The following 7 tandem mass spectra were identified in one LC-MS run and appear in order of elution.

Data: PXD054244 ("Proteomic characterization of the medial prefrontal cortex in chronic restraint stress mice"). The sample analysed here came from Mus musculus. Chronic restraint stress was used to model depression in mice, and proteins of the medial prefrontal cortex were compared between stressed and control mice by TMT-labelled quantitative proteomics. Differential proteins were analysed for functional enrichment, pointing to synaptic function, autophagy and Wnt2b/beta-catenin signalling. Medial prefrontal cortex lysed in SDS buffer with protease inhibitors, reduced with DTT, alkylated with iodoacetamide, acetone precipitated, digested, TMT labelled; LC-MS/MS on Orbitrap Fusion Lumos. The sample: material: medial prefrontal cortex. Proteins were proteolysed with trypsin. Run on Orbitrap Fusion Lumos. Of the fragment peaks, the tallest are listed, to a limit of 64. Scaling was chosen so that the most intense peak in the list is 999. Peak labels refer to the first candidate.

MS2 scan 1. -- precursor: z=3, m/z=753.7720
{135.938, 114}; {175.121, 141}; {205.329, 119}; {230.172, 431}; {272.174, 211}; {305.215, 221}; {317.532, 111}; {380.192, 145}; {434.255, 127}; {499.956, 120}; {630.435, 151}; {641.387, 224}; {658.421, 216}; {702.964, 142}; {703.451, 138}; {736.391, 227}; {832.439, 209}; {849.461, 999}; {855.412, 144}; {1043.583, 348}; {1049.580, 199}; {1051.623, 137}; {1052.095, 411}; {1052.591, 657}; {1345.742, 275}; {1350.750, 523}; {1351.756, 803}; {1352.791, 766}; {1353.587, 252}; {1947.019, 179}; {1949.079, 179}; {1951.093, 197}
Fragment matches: cleaved tag 305.215, y2 272.174, b4 855.412, y1 175.121
Hits:
#1 [+304.2071]-EEYEGPNK[+304.2071]K[+304.2071]PR, 90%
Formula: C82[13C]21H166N20[15N]6O29 | Precursor neutral mass: 2258.294 Da | Order not shown by the fragments: E1-E4, G5-K9

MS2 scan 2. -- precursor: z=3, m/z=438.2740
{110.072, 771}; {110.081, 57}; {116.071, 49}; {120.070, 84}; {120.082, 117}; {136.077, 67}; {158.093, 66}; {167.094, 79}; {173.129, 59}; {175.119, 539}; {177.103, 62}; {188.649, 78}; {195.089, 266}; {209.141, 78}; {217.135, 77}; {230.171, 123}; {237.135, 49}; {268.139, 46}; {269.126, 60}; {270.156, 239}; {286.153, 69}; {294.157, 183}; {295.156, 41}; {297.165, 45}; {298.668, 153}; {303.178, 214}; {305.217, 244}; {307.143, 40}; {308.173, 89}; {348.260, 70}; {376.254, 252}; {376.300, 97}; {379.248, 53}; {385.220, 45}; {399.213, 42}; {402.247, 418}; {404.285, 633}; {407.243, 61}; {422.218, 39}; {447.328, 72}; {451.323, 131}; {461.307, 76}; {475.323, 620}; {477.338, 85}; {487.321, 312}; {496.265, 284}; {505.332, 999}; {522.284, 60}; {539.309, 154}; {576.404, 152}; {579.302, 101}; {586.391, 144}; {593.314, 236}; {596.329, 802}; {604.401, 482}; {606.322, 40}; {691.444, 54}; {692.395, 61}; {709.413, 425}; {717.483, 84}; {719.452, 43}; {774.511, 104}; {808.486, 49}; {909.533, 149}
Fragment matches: b2 505.332, y5 596.329, imm. H 110.072, b1 404.285, y1 175.119, b3 604.401, y6 709.413, y3 402.247, b2-H2O 487.321, internal-GH 195.089, cleaved tag 305.217, y4++ 270.156, y2 303.178, internal-GHV 294.157, y4 539.309, y5++ 298.668, a3 576.404, y8 909.533, b3-H2O 586.391, b5 774.511, y5-NH3 579.302, internal-LGH 308.173, a2 477.338, b4 717.483, internal-GH-CO 167.094, internal-HV-CO 209.141, y2-NH3 286.153, y1-NH3 158.093, internal-VLGH 407.243, y4-NH3 522.284, internal-HV 237.135, y7 808.486, y3-NH3 385.220, internal-GHVQ 422.218
Hits:
#1 [+304.2071]-VTVLGHVQR, 99%
Formula: C52[13C]7H102N16[15N]2O15 | Precursor neutral mass: 1311.800 Da | Order not shown by the fragments: none

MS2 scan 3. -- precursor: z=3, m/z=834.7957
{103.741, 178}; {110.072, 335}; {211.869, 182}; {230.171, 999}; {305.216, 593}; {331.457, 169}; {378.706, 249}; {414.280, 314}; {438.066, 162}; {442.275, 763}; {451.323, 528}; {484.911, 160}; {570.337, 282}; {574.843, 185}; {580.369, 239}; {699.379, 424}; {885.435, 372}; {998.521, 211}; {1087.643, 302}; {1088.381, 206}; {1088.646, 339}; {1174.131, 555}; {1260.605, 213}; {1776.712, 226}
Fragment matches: b1 442.275, cleaved tag 305.216, y1 451.323, b3 699.379, b5 885.435, imm. H 110.072, a1 414.280, b2 570.337, b4++ 378.706, y2 580.369, b8 1260.605, b6 998.521
Hits:
#1 [+304.2071]-HQEGEIFDTEK[+304.2071]EK[+304.2071], 99%
Formula: C92[13C]21H179N21[15N]6O35 | Precursor neutral mass: 2501.365 Da | Order not shown by the fragments: F7-D8, T9-K11

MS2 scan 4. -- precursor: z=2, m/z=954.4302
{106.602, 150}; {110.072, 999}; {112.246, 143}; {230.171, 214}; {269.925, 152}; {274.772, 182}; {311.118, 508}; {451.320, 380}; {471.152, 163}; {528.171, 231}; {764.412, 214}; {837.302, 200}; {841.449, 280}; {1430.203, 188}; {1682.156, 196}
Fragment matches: imm. H 110.072, b2 311.118, y1 451.320, y4 841.449, b4 528.171, b7 837.302, b3 471.152
Hits:
#1 [+42.0106]-MHC[+57.0215]GPPDMVC[+57.0215]ETK[+304.2071], 99%
Formula: C72[13C]7H127N19[15N]2O25S4 | Precursor neutral mass: 1906.846 Da | Order not shown by the fragments: M1-H2, P5-D7, M8-V9, C10-T12

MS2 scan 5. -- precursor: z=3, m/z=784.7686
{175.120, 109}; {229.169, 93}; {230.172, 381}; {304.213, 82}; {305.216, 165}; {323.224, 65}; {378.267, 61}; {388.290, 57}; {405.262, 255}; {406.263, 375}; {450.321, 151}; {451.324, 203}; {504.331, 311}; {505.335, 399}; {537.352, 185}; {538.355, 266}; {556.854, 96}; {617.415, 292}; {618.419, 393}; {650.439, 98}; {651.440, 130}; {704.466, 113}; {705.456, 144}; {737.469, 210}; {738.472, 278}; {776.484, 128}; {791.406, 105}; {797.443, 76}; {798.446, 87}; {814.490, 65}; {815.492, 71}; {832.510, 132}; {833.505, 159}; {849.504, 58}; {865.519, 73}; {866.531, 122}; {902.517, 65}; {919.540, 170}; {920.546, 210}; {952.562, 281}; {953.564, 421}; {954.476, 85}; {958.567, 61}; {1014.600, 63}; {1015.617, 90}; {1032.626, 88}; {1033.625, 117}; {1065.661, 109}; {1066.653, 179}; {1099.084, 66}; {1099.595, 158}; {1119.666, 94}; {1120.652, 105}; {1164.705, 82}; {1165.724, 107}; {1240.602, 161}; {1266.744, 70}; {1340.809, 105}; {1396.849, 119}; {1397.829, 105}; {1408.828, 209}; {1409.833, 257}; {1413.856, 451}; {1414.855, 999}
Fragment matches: cleaved tag 305.216, y13 1240.602, y1 175.120, b5-H2O 1165.724, y9 791.406, b4++ 556.854, y10 954.476
Hits:
#1 [+304.2071]-K[+304.2071]FLDASQYSAAGGSSVR, 90%
Formula: C91[13C]14H168N24[15N]4O32 | Precursor neutral mass: 2351.284 Da | Order not shown by the fragments: K1-D4, A5-Q7, S9-V16

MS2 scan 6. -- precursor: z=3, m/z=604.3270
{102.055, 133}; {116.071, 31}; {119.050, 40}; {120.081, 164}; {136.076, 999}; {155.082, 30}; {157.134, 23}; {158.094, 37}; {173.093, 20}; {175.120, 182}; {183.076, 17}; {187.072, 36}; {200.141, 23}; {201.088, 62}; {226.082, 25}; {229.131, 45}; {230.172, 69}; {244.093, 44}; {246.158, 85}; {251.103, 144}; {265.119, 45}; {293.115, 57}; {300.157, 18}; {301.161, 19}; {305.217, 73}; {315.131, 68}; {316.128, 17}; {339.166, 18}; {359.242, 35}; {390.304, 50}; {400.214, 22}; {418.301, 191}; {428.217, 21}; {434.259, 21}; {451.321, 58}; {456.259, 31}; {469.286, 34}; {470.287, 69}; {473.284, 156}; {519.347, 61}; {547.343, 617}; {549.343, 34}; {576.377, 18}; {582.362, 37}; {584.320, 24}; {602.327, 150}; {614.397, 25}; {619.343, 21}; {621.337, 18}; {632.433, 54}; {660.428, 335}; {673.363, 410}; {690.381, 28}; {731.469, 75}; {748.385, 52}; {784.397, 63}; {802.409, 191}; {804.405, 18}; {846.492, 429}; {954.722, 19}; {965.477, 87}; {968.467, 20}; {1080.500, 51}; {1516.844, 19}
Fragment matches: imm. Y 136.076, b2 547.343, b5 846.492, y6 673.363, b3 660.428, y7 802.409, b1 418.301, y1 175.120, y4 473.284, y5 602.327, imm. E 102.055, y8 965.477, y2 246.158, b4 731.469, cleaved tag 305.217, internal-AEN 315.131, y7-H2O 784.397, internal-EA 201.088, a2 519.347, internal-YE 293.115, a3 632.433, y9 1080.500, a1 390.304, y2-NH3 229.131, internal-YE-CO 265.119, internal-EN 244.093, y1-NH3 158.094, internal-AD 187.072, y3 359.242, y4-NH3 456.259, internal-EN-H2O 226.082, y5-H2O 584.320, internal-AENL 428.217, internal-EA-CO 173.093, internal-LAD 300.157, internal-EA-H2O 183.076
Hits:
#1 [+304.2071]-LELADYEAENLAR, 99%
Formula: C73[13C]7H128N18[15N]2O27 | Precursor neutral mass: 1809.959 Da | Order not shown by the fragments: none

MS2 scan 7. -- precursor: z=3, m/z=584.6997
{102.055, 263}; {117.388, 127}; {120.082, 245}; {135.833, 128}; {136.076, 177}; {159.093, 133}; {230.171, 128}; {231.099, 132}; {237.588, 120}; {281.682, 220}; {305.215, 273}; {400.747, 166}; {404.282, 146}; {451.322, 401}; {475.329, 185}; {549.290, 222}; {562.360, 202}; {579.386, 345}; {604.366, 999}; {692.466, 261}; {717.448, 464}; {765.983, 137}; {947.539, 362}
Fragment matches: b3 604.366, b4 717.448, y1 451.322, b6 947.539, y2 579.386, cleaved tag 305.215, imm. E 102.055, y3 692.466, y2-NH3++ 281.682, y2-NH3 562.360, b2 475.329, b1 404.282, internal-TE 231.099
Hits:
#1 [+304.2071]-VAEITELIQK[+304.2071], 99%
Formula: C67[13C]14H140N14[15N]4O23 | Precursor neutral mass: 1751.077 Da | Order not shown by the fragments: T5-E6